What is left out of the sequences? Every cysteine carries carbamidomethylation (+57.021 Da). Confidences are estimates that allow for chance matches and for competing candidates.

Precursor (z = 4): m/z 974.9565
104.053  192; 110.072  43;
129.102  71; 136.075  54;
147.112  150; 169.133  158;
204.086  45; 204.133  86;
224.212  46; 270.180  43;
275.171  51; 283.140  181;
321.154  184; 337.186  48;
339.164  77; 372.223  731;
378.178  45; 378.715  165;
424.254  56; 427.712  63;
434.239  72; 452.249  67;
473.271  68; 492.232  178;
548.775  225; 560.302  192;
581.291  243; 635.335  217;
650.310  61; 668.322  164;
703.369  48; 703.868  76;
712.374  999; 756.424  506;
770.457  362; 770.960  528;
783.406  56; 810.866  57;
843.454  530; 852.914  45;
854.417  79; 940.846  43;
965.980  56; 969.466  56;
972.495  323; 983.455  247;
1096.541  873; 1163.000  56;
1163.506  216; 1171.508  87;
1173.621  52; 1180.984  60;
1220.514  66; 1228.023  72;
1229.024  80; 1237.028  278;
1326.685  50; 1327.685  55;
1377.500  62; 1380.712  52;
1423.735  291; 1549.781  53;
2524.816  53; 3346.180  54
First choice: KTHLCDVEIPGQGPMCESNSTMPGPSLESPVSTPAGK as its M+1 isotope (prob. 0.90)
Modifications: only the fixed ones; Monoisotopic mass: 3894.7896 Da; Explained intensity: 75%; From protein: Deaminated glutathione amidase (NIT1, Q86X76); Order not fixed by the main ion series: K1-D6, P10-T21, P25-L27, P30-V31
Fragment assignments: y1 at 147.112; y2 at 204.133; y3 at 275.171; y4 at 372.223; y5 at 473.271; y6 at 560.302; y8 at 756.424; y8^2+ at 378.715; y9 at 843.454; y10 at 972.495; y13^2+ at 635.335; y14 at 1326.685; y15 at 1423.735; y15^2+ at 712.374; b6^2+ at 378.178; b7 at 854.417; b7^2+ at 427.712; b8 at 983.455; b8^2+ at 492.232; b9 at 1096.541; b9^2+ at 548.775; b21^2+ at 1171.508; b22^2+ at 1237.028; y1-H2O at 129.102; y15-H2O^2+ at 703.369; b21-NH3^2+ at 1163.000; b22-H2O^2+ at 1228.023; int. PGQ at 283.140; int. PGPS at 339.164; int. PGPSL at 452.249; int. PGPSLE at 581.291; imm M at 104.053; imm H at 110.072; y15-H2O^2+ isotope at 703.868; b21-NH3^2+ isotope at 1163.506; y14 isotope at 1327.685

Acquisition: The biological material was derived from Homo sapiens. Conditions of this sample: method: strong cation exchange fractionation; extract: strong cation exchange peptide fraction; fraction: SCX fraction X. The sample was digested using trypsin. Fragmentation used: HCD.